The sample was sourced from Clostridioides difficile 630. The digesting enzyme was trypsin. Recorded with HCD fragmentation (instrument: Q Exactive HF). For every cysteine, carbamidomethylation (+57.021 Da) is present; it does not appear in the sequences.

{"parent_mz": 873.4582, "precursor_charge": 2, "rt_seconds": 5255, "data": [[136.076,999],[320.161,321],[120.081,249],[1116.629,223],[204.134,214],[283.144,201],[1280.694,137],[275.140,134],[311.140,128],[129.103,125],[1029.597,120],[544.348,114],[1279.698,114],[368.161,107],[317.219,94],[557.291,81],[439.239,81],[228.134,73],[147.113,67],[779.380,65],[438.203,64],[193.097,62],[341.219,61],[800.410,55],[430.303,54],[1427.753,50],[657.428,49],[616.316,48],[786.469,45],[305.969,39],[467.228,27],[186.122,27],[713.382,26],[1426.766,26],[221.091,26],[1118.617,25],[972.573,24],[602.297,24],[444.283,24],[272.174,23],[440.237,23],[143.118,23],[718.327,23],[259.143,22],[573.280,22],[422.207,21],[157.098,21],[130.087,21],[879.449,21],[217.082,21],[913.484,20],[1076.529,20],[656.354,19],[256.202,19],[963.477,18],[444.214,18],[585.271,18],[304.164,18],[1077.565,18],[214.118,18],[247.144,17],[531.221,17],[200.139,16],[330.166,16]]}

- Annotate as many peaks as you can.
  147.113 is y1 +K; 204.134 is y2 +G; 317.219 is y3 +I; 430.303 is y4 +L; 544.348 is y5 +N; 657.428 is y6 +I; 786.469 is y7 +E; 972.573 is y9 +VS; 1029.597 is y10 +G; 1116.629 is y11 +S; 1279.698 is y12 +Y; 1426.766 is y13 +F; 157.098 is b2 +VG; 320.161 is b3 +Y; 467.228 is b4 +F; 130.087 is y1-17; 186.122 is y2-18; 129.103 is a2; 193.097 is internal GY-28; 200.139 is internal IN-28; 217.082 is internal SE; 221.091 is internal GY; 228.134 is internal IN; 283.144 is internal YF-28; 311.140 is internal YF; 330.166 is internal SEI; 341.219 is internal INL; 368.161 is internal GYF; 531.221 is internal GYFY; 120.081 is immonium F; 136.076 is immonium Y; 1280.694 is y12 isotope

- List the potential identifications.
  * VGYFYSGVSEINLIGK, probability 99%